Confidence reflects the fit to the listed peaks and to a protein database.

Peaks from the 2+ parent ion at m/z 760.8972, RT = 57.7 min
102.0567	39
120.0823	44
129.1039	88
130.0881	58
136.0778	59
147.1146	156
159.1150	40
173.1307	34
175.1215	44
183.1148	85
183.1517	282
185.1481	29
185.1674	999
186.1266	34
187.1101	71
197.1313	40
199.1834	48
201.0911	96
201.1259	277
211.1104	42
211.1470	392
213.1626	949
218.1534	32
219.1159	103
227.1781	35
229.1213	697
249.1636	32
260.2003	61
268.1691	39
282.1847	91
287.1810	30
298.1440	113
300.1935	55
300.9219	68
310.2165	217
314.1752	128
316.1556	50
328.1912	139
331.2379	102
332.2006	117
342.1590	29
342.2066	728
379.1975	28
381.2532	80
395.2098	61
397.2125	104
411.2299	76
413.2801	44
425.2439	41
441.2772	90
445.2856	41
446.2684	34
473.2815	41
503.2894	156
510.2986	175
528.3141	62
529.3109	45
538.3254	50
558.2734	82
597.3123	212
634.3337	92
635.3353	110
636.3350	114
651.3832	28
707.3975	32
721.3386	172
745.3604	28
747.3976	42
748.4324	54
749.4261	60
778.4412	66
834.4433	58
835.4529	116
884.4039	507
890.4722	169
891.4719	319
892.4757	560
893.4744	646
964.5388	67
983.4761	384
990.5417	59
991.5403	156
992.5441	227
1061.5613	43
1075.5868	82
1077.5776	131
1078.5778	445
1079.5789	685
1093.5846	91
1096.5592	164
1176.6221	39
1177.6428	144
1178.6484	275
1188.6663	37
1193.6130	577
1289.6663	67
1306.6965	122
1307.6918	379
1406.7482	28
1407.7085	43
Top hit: IDVPLVYYYGYR [0.90]
Calculated mass: 1519.7711 Da | Precursor error: +5.7 ppm | Bond coverage: 10 of 11 | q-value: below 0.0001
Annotation:
175.1215  y(1)+
395.2098  y(3)+
558.2734  y(4)+
721.3386  y(5)+
884.4039  y(6)+
983.4761  y(7)+
1096.5592  y(8)+
1193.6130  y(9)+
597.3123  y(9)++
1407.7085  y(11)+
229.1213  b(2)+
328.1912  b(3)+
425.2439  b(4)+
538.3254  b(5)+
211.1104  b(2)-H2O+
201.1259  a(2)+
300.1935  a(3)+
310.2165  int(VPL)
473.2815  int(PLVY)
136.0778  Imm-Y
Further peaks fit a co-eluting peptide: IVEVSVGSLMGDAIK/2 at m/z 759.43, with y(1)+ 147.1146, b(2)+ 213.1626, y(2)+ 260.2003, y(3)+ 331.2379, b(3)+ 342.2066, b(4)+ 441.2772, y(4)+ 446.2684, y(5)+ 503.2894, y(6)+ 634.3337, y(8)+ 834.4433, y(9)+ 891.4719, y(10)+ 990.5417, y(11)+ 1077.5776

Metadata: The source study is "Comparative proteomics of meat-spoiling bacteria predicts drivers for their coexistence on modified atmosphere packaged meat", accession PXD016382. Digestion enzyme: trypsin. The measurements used Q Exactive HF-X as the mass spectrometer and HCD for fragmentation.